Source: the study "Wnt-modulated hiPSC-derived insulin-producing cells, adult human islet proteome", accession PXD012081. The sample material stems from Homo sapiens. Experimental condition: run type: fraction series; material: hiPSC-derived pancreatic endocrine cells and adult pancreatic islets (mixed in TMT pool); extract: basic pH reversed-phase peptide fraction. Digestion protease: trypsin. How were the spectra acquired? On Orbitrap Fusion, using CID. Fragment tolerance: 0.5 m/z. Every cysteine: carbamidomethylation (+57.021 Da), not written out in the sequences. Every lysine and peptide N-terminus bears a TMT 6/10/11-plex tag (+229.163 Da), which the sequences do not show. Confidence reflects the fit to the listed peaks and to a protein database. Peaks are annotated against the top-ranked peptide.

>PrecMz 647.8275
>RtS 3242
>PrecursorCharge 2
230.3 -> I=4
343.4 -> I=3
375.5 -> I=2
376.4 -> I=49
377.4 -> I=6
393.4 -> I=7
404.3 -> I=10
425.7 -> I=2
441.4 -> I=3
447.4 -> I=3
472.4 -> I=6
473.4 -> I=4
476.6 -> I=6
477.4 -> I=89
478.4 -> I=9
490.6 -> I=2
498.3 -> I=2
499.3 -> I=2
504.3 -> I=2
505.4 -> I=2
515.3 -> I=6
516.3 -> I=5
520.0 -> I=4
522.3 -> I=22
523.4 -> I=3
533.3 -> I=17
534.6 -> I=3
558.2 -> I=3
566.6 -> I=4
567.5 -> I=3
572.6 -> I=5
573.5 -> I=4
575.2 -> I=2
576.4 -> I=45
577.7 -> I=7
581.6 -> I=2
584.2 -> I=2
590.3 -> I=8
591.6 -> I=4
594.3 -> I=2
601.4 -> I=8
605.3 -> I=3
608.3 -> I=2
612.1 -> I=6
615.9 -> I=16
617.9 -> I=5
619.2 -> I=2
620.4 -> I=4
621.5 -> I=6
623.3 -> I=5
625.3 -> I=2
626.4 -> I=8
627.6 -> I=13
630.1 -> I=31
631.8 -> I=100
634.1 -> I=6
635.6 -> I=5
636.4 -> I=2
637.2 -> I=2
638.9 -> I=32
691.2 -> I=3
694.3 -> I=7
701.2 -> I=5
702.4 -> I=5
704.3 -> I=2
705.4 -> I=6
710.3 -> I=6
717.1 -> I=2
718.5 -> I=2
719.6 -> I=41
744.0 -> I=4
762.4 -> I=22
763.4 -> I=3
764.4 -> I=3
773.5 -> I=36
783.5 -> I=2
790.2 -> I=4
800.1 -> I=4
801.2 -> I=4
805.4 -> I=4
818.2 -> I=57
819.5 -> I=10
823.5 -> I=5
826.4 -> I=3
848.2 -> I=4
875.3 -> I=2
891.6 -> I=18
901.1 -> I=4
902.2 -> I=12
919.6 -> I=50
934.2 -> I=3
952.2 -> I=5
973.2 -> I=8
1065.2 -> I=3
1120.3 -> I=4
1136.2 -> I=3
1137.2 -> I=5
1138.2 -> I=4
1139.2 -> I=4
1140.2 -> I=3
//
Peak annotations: y_3 +AFR (393.4) | y_4 +E (522.3) | y_6 +GD (694.3) | y_7 +E (823.5) | b_1 +L (343.4) | b_2 +E (472.4) | b_3 +E (601.4) | b_5 +GD (773.5) | b_6 +E (902.2) | b_7 +A (973.2) | y_4-H2O (504.3) | y_5-H2O (619.2) | y_7-H2O (805.4) | precursor-H2O^2 (638.9) | y_4 13C (523.4)
Leading candidate: LEEGDEAFR
Chance of being right: 0.99
Competing matches: nothing close
Mods: only the fixed ones; Theoretical neutral mass: 1293.6404 Da; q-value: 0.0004; Protein's organism: Homo sapiens; Observed mass: 1293.640 Da